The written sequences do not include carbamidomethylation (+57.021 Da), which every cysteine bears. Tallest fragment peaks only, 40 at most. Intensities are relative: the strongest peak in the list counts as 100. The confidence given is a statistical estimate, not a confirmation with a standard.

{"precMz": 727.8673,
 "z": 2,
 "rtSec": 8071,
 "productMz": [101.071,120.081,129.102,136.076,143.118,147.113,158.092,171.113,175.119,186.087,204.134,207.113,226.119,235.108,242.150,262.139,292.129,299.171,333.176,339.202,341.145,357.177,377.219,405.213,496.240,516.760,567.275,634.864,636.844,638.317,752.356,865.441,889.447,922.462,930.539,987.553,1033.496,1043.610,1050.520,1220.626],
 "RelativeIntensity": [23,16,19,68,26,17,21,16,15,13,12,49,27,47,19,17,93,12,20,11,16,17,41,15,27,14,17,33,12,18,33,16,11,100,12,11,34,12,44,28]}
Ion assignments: 147.11 -> y1, 262.14 -> y2, 333.18 -> y3, 496.24 -> y4, 567.28 -> y5, 638.32 -> y6, 752.36 -> y7, 865.44 -> y8, 922.46 -> y9, 1050.52 -> y10, 1220.63 -> y12, 235.11 -> b2, 292.13 -> b3, 405.21 -> b4, 129.10 -> y1-H2O, 1033.50 -> y10-NH3, 516.76 -> y10-H2O²⁺, 207.11 -> a2, 377.22 -> a4, 143.12 -> int. GL-CO, 158.09 -> int. QG-CO, 171.11 -> int. GL, 186.09 -> int. QG, 242.15 -> int. LQ, 299.17 -> int. GLQ, 101.07 -> imm(Q), 136.08 -> imm(Y)
Call: YAGLQGLNAAYADK
Match confidence: confident
Also possible: -
Modified residues: none
Formula: C65H99N17O21
Precursor mass error: -0.1 ppm
Share of listed intensity explained: 80%
Bonds covered: 12 of 13
Neutral mass: 1453.720 Da

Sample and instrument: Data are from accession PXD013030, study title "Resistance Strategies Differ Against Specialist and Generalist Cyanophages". Recorded for this sample: organism: Synechococcus; treatment: cyanophage infection. The digest was prepared with trypsin. Instrument = Q Exactive; fragmentation = HCD.